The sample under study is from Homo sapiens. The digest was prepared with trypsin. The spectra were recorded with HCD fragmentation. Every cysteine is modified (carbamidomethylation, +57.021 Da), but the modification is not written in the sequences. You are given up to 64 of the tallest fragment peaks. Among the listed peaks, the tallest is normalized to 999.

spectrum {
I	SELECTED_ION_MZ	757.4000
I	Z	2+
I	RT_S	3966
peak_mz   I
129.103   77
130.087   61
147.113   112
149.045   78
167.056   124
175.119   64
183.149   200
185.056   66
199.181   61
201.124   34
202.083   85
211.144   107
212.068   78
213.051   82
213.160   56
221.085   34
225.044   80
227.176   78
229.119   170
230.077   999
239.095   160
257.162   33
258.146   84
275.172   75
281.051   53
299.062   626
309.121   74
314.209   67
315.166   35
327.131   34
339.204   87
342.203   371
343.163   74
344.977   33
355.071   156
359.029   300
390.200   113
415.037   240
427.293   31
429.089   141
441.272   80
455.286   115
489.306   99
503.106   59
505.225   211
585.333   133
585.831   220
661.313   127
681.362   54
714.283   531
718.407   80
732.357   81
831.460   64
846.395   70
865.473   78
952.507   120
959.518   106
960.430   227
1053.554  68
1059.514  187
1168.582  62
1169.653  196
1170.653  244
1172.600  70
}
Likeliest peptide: LDILVNNAGVN(+0.98)NEK
Conf.: 0.95
PTMs: deamidation on N11 | Formula: C64H108N18O24 | Calculated mass: 1512.7784 Da | Share of listed intensity explained: 27% | Bond coverage: 10 of 13 | Protein: 15-hydroxyprostaglandin dehydrogenase [NAD(+)] (HPGD, P15428) | Residues: 85-98 | Organism: Homo sapiens
Identified fragments:
129.103,y(1)-H2O
130.087,y(1)-NH3
147.113,y(1)
201.124,a(2)
229.119,b(2)
258.146,y(2)-H2O
314.209,a(3)
342.203,b(3)
343.163,internal-AGVN(+0.98)
390.200,y(3)
427.293,a(4)
441.272,internal-DILV
455.286,b(4)
505.225,y(4)
661.313,y(6)
732.357,y(7)
846.395,y(8)
960.430,y(9)
1059.514,y(10)
1172.600,y(11)